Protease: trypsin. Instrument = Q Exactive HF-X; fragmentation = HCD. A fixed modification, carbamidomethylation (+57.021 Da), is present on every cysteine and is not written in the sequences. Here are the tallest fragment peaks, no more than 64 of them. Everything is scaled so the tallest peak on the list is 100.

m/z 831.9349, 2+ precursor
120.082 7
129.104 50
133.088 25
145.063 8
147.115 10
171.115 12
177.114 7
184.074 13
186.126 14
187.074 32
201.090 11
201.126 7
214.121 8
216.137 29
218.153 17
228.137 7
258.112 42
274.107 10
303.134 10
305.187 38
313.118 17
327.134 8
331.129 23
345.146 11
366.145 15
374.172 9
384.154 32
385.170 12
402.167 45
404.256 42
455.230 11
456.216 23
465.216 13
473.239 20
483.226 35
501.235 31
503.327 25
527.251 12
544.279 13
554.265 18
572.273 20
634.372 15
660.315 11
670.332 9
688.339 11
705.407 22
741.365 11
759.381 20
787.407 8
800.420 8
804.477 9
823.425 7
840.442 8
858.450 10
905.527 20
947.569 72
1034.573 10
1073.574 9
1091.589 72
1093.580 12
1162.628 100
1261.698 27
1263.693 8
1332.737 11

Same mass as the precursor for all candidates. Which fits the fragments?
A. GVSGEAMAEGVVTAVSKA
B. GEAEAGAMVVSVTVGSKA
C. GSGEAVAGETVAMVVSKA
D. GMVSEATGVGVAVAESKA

Option: C; peptide: GSGEAVAGETVAMVVSKA.

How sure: 99%
Fragment matches:
1162.63  y12
1091.59  y11
402.17  b5
404.26  y4
258.11  internal-GEA
305.19  y3
483.23  b6-H2O
384.15  b5-H2O
187.07  internal-GE
501.24  b6
216.14  internal-SK
1261.70  y13
503.33  y5
331.13  b4
705.41  y7
905.53  y9
572.27  b7
473.24  a6
554.27  b7-H2O
313.12  b4-H2O
218.15  y2
634.37  y6
184.07  b3-H2O
544.28  a7
171.12  internal-AV
201.09  internal-EA
1332.74  y14
345.15  internal-SGEA
1034.57  y10
303.13  a4
274.11  internal-SGE
374.17  a5
804.48  y8
1073.57  y11-H2O
787.41  b17(2+)
145.06  b2
228.14  internal-VAG
201.13  y2-NH3
823.43  prec-NH3(2+)